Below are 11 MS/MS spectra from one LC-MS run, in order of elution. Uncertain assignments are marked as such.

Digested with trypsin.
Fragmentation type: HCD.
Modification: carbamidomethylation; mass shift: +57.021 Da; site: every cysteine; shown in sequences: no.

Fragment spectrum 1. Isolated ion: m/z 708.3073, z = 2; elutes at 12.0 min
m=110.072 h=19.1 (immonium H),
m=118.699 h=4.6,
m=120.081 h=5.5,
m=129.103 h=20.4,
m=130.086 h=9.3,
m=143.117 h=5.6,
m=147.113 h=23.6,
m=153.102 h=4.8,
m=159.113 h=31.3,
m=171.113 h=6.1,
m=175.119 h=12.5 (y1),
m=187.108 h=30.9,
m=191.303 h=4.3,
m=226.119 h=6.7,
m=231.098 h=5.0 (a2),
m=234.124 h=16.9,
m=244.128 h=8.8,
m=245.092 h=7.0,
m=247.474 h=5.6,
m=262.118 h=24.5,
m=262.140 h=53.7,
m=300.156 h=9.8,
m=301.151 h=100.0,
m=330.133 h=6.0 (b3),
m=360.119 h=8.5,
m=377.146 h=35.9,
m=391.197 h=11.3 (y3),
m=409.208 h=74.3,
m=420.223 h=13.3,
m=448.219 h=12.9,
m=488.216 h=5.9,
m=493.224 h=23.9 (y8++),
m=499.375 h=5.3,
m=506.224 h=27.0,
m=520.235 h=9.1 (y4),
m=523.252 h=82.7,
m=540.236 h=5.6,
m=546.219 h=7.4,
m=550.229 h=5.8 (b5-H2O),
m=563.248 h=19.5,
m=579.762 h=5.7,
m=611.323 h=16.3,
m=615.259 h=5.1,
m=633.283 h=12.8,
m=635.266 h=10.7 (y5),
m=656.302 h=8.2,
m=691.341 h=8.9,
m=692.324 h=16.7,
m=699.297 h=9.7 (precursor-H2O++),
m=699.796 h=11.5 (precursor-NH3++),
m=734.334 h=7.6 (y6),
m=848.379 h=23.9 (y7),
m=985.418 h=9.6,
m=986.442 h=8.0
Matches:
1. EEATHNVDESER | firm, 98%
Elemental formula: C55H86N18O26 | Monoisotopic mass: 1414.5961 Da | Share of listed intensity explained: 17% | Bond coverage: 8 of 11 | Measured neutral mass: 1414.600 Da

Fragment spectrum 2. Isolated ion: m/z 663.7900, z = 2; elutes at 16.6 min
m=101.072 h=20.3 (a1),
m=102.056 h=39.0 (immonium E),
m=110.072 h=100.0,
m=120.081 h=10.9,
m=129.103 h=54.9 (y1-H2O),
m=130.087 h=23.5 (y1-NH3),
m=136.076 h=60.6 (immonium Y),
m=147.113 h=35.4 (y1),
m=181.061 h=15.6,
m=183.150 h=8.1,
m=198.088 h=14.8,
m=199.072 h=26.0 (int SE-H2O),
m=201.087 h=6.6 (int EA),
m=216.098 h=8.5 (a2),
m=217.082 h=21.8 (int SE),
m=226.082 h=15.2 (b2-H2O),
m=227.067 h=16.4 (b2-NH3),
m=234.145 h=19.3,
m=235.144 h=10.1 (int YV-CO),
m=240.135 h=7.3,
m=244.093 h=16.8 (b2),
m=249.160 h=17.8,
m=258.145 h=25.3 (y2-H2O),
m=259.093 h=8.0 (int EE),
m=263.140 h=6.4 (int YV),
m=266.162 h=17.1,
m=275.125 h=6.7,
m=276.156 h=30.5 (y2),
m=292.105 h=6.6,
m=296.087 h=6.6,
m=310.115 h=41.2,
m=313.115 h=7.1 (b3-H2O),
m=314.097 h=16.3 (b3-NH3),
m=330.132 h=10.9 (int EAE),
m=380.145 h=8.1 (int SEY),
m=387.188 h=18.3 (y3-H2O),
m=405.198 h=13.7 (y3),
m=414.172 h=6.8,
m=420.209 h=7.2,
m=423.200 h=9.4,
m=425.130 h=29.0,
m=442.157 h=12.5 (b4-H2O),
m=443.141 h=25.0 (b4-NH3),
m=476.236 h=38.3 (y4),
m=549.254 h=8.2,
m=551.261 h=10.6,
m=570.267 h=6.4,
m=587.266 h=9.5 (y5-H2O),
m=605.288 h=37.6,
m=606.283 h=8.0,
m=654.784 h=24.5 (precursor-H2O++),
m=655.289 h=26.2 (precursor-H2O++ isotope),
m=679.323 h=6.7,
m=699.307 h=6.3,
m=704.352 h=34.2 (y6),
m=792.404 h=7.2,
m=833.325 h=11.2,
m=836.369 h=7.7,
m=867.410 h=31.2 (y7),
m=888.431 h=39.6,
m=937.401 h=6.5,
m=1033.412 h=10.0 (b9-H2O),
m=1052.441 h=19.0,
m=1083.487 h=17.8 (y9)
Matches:
1. QDSEYVEAEEK | firm, 99%
Elemental formula: C55H83N13O25 | Monoisotopic mass: 1325.5623 Da | Share of listed intensity explained: 59% | Bond coverage: 7 of 10 | Measured neutral mass: 1325.565 Da

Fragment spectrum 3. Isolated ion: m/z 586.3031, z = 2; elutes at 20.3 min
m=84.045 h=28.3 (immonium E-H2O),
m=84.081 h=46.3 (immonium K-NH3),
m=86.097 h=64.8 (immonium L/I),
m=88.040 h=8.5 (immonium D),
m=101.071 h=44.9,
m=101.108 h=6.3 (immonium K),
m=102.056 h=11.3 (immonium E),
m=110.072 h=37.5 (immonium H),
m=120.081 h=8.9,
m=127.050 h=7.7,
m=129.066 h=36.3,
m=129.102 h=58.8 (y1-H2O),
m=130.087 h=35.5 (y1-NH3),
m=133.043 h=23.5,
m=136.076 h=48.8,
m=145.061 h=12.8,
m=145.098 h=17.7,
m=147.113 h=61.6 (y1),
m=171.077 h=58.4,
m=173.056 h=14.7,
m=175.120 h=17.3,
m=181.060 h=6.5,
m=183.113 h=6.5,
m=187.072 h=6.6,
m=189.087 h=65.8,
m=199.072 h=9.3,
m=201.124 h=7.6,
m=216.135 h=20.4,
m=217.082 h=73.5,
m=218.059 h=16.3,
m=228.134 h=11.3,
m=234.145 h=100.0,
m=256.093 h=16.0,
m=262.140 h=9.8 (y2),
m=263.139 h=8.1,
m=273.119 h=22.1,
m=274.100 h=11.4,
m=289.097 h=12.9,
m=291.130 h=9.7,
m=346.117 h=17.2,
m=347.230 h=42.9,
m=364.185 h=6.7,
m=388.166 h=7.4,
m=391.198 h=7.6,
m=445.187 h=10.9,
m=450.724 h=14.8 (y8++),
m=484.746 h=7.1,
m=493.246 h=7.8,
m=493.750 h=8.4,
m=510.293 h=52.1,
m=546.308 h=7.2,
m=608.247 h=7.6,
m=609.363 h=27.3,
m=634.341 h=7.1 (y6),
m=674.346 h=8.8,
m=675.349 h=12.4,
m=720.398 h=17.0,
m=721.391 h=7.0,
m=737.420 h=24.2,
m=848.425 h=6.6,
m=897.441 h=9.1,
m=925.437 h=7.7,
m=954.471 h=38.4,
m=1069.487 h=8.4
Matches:
1. TGLHETASIDK | fair, 75%
Measured neutral mass: 1170.592 Da

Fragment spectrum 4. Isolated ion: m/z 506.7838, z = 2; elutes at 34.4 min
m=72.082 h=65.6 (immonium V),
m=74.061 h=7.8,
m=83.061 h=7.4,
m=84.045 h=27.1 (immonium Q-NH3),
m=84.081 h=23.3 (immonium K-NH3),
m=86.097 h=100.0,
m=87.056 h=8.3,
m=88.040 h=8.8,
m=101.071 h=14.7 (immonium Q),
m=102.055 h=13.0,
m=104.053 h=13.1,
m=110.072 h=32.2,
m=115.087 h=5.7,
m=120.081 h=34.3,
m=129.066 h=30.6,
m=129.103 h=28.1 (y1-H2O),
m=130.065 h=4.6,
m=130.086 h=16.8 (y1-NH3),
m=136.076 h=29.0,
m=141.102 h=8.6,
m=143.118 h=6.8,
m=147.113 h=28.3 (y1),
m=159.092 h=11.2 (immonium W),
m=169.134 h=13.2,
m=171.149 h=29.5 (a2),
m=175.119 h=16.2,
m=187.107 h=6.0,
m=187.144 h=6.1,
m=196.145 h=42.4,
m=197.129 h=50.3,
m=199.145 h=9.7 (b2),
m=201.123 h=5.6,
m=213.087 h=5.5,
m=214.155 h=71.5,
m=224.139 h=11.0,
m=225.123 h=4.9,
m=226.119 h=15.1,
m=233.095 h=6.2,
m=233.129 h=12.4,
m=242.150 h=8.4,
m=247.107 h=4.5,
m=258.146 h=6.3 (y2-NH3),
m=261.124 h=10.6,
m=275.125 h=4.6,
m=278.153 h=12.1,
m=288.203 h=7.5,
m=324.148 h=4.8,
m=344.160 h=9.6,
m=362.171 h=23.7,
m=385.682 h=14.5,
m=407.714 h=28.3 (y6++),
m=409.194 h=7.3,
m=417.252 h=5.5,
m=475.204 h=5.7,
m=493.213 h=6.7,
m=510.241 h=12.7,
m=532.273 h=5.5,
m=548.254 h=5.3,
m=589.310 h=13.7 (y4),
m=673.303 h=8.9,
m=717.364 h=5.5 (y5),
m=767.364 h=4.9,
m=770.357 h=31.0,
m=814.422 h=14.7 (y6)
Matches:
1. VVPQWQQK | fair, 65%
Measured neutral mass: 1011.553 Da

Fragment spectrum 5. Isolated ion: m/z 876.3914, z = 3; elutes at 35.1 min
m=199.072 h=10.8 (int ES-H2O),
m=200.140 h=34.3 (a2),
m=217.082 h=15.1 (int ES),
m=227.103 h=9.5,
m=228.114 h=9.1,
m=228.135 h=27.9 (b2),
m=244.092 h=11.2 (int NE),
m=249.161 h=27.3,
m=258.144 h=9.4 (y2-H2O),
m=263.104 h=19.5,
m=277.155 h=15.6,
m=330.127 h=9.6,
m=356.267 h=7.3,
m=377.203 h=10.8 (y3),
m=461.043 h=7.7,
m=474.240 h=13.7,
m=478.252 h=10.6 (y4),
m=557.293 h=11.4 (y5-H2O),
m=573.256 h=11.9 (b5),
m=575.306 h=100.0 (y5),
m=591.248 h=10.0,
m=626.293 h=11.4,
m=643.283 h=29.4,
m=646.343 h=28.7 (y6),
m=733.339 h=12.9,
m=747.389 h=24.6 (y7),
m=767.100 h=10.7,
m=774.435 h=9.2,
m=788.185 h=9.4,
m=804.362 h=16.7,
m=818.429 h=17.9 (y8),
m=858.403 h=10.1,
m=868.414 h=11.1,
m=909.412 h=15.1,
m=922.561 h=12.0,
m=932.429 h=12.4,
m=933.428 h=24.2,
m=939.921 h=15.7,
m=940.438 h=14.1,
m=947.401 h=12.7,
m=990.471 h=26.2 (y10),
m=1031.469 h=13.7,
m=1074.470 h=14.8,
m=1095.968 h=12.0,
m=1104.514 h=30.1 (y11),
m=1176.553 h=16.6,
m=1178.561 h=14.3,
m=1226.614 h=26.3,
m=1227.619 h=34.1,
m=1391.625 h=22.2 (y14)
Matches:
1. NLDETMNESTVSEANGDATAPTTEK isolated at M+2 | good, 90%
Elemental formula: C104H169N29O48S | Monoisotopic mass: 2624.1395 Da | Share of listed intensity explained: 45% | Bond coverage: 11 of 24 | Measured neutral mass: 2626.152 Da (M+2 peak)

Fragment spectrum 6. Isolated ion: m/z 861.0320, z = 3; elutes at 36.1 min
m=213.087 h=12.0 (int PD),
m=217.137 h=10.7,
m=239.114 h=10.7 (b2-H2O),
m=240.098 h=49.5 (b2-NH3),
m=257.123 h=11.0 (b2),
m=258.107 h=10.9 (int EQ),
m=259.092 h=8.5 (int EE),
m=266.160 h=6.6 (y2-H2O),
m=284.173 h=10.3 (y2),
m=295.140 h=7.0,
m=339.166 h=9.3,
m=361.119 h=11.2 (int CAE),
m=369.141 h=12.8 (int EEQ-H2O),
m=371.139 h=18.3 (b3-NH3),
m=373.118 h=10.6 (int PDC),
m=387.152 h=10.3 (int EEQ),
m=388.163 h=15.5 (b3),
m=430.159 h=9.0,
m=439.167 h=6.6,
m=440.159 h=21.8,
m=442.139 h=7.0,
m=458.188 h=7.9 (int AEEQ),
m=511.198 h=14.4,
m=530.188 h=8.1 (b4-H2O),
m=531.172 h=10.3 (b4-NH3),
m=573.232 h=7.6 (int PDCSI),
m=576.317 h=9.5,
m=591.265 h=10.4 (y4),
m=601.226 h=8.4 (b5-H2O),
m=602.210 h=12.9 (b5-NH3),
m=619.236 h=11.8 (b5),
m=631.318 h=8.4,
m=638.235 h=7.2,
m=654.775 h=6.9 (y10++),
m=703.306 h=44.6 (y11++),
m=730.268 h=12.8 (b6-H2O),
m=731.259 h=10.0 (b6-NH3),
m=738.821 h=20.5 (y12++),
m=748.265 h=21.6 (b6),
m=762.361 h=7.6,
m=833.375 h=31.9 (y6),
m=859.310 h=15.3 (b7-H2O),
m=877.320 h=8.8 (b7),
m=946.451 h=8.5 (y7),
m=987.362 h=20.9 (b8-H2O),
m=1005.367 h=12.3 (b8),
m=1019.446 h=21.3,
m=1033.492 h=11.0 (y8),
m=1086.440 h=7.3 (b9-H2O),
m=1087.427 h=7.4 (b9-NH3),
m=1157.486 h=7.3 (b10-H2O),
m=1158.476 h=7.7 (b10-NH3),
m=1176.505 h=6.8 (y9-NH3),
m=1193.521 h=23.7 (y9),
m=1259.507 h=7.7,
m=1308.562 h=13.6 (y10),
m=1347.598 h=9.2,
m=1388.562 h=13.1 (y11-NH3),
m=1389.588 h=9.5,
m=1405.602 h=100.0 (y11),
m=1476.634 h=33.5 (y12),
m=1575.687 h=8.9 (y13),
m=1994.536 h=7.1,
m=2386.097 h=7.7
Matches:
1. QQMCAEEQVAPDCSINQCFHK isolated at M+1 | firm, 99%
Elemental formula: C104H162N32O37S4 | Monoisotopic mass: 2579.0661 Da | Share of listed intensity explained: 80% | Bond coverage: 15 of 20 | Measured neutral mass: 2580.074 Da (M+1 peak)

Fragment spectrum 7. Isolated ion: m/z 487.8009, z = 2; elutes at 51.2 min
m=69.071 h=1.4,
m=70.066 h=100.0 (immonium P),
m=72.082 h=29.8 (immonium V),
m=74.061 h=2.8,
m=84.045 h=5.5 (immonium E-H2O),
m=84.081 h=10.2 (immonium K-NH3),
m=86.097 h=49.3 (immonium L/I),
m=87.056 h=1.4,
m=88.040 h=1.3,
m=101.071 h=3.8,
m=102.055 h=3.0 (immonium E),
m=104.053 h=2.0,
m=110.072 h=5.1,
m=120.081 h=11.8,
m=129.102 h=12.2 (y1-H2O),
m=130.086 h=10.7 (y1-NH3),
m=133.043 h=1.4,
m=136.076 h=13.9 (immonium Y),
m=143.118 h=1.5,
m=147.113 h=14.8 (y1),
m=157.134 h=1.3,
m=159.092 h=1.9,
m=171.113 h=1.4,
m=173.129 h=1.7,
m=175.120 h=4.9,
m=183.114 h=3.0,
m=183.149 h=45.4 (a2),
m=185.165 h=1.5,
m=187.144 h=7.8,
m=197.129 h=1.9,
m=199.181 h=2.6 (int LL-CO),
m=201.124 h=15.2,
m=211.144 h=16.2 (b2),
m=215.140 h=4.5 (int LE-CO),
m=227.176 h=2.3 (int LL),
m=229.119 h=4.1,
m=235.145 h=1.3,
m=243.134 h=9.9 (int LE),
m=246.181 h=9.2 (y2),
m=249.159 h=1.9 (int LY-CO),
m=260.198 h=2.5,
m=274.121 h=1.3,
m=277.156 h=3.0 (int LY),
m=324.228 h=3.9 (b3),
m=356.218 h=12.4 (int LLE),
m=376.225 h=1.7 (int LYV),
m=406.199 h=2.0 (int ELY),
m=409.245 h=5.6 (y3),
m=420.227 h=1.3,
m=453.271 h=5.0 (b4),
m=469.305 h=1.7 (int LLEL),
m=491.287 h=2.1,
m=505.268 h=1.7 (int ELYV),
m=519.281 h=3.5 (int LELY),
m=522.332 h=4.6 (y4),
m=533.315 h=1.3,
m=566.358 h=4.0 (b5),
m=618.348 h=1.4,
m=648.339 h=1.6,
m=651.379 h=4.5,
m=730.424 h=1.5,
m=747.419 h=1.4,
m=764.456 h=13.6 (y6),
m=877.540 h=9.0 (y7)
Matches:
1. PLLELYVK | firm, 99%
Elemental formula: C48H79N9O12 | Monoisotopic mass: 973.5848 Da | Share of listed intensity explained: 81% | Bond coverage: 7 of 7 | Measured neutral mass: 973.587 Da

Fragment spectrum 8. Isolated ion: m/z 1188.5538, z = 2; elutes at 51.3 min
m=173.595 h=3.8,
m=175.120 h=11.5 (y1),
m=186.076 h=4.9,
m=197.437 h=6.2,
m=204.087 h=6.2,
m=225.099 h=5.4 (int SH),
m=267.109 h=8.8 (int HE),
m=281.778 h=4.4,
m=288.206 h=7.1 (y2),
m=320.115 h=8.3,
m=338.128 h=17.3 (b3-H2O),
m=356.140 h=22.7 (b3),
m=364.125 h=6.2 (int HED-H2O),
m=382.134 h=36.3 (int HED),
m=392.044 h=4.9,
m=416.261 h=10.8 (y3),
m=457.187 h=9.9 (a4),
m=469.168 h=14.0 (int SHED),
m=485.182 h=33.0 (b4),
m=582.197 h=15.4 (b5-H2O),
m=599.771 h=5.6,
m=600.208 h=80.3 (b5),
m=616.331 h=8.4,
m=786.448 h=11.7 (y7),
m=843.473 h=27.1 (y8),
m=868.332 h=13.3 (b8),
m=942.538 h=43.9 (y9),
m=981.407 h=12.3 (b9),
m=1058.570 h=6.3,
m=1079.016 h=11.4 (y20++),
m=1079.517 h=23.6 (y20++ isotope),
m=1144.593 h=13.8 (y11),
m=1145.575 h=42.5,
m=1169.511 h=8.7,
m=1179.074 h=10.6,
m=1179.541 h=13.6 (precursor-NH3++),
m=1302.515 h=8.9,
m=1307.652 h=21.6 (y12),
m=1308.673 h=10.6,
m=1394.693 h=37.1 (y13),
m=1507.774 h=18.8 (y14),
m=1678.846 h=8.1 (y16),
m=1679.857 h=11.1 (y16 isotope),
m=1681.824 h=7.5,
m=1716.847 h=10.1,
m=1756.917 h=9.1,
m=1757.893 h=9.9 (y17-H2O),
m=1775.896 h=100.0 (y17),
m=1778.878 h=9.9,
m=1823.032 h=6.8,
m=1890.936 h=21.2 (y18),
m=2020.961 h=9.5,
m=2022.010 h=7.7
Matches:
1. MSHEDPGNISYSDVGGLAEQIR isolated at M+1 | firm, 99%
Elemental formula: C99H155N29O37S | Monoisotopic mass: 2374.0859 Da | Share of listed intensity explained: 77% | Bond coverage: 15 of 21 | Measured neutral mass: 2375.093 Da (M+1 peak)

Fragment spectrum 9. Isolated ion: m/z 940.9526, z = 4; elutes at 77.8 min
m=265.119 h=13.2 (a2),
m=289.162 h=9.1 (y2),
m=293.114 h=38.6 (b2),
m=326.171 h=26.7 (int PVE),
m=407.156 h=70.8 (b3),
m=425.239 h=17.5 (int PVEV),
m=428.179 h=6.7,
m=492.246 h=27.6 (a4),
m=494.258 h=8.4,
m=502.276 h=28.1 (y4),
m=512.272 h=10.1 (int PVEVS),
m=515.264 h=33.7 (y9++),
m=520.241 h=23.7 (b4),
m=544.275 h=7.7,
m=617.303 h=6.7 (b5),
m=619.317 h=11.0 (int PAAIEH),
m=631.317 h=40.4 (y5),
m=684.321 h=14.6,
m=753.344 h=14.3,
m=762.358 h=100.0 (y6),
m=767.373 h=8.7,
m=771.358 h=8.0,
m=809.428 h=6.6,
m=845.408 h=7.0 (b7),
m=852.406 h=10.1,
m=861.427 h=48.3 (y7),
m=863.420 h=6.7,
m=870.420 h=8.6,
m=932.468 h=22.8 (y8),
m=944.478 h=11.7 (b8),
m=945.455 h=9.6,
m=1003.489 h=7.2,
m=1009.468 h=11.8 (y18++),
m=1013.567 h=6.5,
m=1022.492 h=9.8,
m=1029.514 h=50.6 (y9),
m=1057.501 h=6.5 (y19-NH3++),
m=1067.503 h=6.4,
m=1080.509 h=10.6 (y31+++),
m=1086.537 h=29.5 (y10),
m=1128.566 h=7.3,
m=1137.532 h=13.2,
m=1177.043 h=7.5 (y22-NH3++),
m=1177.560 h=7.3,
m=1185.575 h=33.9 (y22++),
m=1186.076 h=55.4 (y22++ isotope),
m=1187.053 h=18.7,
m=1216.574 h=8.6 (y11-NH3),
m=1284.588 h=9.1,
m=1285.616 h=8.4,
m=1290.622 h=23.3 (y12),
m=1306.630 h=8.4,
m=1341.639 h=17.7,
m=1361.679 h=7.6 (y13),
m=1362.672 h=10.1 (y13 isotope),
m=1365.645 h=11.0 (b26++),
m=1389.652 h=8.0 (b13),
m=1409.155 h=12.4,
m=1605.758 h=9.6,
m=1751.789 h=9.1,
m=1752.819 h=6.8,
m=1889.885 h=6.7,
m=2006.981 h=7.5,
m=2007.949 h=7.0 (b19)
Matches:
1. YENIPVEVSGDSVPAAIEHFNEAGFGPAVMENVNR isolated at M+2 | good, 85%
2. YENIPVEVSGDSVPAAIEHFN[+0.9840]EAGFGPAVMENVNR isolated at M+1 | speculative, 15%
The 1 Da shift has two readings: isotope or deamidation.
Elemental formula: C165H248N44O55S | Monoisotopic mass: 3757.7682 Da | Share of listed intensity explained: 75% | Bond coverage: 19 of 34 | Measured neutral mass: 3759.781 Da (M+2 peak)

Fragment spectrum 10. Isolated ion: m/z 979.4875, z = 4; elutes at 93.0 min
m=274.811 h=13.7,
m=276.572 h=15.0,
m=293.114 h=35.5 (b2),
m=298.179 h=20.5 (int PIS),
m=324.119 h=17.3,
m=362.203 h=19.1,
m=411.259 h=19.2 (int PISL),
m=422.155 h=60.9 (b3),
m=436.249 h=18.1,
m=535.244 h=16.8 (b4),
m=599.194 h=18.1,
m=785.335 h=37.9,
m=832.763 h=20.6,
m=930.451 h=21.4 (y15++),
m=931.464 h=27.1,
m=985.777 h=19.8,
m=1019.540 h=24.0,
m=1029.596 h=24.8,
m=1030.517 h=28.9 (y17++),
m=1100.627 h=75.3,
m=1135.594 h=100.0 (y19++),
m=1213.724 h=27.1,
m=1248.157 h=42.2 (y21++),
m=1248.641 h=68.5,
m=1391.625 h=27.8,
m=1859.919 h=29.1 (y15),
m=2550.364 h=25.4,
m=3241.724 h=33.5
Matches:
1. YEEIPVEATGDDVPQPISLFSDLSLHEWIEENIK isolated at M+2 | tentative, 60%
Measured neutral mass: 3913.921 Da (M+2 peak)

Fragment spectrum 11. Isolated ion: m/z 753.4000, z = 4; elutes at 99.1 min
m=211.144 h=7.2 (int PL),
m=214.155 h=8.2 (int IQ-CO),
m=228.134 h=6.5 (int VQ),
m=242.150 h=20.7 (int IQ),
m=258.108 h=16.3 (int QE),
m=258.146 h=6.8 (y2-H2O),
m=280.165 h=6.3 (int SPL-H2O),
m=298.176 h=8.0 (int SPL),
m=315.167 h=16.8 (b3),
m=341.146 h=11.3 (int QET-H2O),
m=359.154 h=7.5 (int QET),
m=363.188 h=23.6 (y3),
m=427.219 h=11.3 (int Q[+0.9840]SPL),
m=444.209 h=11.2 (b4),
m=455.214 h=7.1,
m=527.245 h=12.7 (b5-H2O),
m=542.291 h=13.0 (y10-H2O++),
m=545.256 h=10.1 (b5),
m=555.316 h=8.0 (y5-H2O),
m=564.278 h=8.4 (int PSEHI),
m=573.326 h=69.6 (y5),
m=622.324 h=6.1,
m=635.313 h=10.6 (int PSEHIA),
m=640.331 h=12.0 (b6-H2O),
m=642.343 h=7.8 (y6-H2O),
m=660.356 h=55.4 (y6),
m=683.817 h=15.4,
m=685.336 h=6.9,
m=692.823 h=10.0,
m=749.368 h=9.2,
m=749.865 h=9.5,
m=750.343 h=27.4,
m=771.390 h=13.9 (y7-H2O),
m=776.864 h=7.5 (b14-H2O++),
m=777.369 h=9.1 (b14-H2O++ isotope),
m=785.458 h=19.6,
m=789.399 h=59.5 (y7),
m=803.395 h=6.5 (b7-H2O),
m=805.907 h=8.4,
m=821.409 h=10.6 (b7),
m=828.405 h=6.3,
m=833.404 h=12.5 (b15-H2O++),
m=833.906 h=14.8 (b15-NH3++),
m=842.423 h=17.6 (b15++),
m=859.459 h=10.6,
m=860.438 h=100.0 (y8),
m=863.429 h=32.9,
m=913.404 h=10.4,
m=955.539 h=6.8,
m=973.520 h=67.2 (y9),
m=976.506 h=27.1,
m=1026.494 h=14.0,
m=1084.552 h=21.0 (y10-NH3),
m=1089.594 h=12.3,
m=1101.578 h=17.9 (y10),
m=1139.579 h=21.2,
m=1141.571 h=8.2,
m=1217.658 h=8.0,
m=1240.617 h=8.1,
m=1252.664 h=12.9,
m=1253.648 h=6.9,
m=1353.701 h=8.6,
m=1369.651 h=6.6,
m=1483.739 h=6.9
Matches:
1. SVQETLYPSEHIADLLIQLAQ[+0.9840]SPLSEK | good, 90%
Elemental formula: C134H216N32O46 | Monoisotopic mass: 3009.5546 Da | Share of listed intensity explained: 69% | Bond coverage: 12 of 26 | Measured neutral mass: 3009.571 Da